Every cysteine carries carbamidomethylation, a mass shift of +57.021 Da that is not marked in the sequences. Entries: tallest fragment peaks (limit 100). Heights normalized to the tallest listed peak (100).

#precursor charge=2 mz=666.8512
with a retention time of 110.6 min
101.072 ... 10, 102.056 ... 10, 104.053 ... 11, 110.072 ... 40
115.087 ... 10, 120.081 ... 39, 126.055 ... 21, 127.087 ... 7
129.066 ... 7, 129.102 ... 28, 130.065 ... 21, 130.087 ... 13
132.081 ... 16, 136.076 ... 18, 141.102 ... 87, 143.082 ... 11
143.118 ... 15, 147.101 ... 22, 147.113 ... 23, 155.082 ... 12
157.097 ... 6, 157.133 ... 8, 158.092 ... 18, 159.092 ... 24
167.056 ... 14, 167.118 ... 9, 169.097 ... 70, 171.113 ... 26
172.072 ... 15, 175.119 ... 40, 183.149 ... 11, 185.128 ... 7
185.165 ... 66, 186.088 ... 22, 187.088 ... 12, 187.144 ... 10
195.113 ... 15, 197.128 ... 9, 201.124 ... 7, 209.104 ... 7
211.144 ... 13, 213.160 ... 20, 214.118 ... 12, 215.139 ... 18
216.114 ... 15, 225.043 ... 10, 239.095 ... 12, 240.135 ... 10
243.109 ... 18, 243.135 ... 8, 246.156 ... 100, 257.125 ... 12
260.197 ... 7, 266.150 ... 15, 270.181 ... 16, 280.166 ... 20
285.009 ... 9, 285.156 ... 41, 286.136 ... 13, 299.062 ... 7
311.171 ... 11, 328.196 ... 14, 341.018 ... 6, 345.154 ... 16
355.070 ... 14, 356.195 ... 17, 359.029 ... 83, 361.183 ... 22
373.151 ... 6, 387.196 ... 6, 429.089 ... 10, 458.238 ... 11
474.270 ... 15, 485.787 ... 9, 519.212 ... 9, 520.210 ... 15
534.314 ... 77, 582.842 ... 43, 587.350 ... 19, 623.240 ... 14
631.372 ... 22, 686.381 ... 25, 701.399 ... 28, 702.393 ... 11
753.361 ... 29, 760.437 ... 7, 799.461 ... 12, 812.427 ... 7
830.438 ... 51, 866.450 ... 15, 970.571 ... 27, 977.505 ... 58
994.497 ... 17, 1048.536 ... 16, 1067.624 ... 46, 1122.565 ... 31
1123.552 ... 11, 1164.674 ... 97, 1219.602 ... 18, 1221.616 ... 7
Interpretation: IGNAFENLIDAR (secure, 99%)
Chemical formula: C58H93N17O19 | Precursor mass error: +3.4 ppm | Backbone bonds with an ion: 11 of 11 | Protein's organism: Chlamydomonas reinhardtii | Observed mass: 1331.688 Da | Order not fixed by the main ion series: none
Assignments: 175.119 = y1, 246.156 = y2, 361.183 = y3, 474.270 = y4, 587.350 = y5, 701.399 = y6, 830.438 = y7, 977.505 = y8, 1048.536 = y9, 1219.602 = y11, 171.113 = b2, 285.156 = b3, 356.195 = b4, 158.092 = y1-NH3, 812.427 = y7-H2O, 143.118 = a2, 328.196 = a4, 243.109 = internal GNA, 102.056 = immonium E, 120.081 = immonium F

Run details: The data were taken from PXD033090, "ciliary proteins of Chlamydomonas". Organism: Chlamydomonas reinhardtii. The study asks how different transition zone proteins control the protein composition of cilia in Chlamydomonas reinhardtii. Cilia were isolated from wild type and three transition zone mutants (tctn1, cep290, nphp4) and profiled by label-free proteomics. Conditions of this sample: strain: 21gr (CC-1690, mt+); genotype: wild type; material: cilia. The proteins were cleaved with trypsin. MS2 spectra: HCD, acquired on Q Exactive HF.